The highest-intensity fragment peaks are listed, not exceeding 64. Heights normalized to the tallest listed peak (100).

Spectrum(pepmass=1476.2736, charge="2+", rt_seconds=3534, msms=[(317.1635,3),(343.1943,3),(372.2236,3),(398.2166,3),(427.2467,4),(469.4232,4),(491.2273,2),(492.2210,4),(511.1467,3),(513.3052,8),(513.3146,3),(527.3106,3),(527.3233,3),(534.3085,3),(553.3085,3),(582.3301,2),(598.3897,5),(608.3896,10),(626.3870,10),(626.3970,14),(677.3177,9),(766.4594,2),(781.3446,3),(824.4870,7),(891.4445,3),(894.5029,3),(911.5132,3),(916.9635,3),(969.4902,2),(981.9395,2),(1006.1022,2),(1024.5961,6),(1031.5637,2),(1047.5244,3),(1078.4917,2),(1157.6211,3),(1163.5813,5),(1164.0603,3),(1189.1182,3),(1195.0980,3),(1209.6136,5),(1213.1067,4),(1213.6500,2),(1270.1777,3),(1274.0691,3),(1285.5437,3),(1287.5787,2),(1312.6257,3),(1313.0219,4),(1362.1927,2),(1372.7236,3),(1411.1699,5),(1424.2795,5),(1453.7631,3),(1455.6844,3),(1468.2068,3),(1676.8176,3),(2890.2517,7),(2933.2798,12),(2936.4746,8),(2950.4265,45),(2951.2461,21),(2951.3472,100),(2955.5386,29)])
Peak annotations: 491.23 = y4, 677.32 = y6, 1163.58 = y23(2+), 1213.11 = y24(2+), 343.19 = b3, 527.32 = b5, 626.39 = b6, 824.49 = b8, 911.51 = b9, 1024.60 = b10, 894.50 = b9-NH3, 598.39 = a6
Sequence: LQTLAVPTSIPGVDPSDIVSNAVSVN[Deamidated]SNR
P(correct): 35%
Other possibilities: LQTLAVPTSIPGVDPSDIVSNAVSVNSN[Deamidated]R - 30%; anything else - 35%
Too few site-determining ions to place the modification firmly.

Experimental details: The sample derives from Chryseobacterium nematophagum. Recorded for this sample: material: culture supernatant (secreted proteins); time: overnight culture; extract: TCA precipitation. The proteins underwent trypsin digestion. MS/MS acquired on timsTOF HT.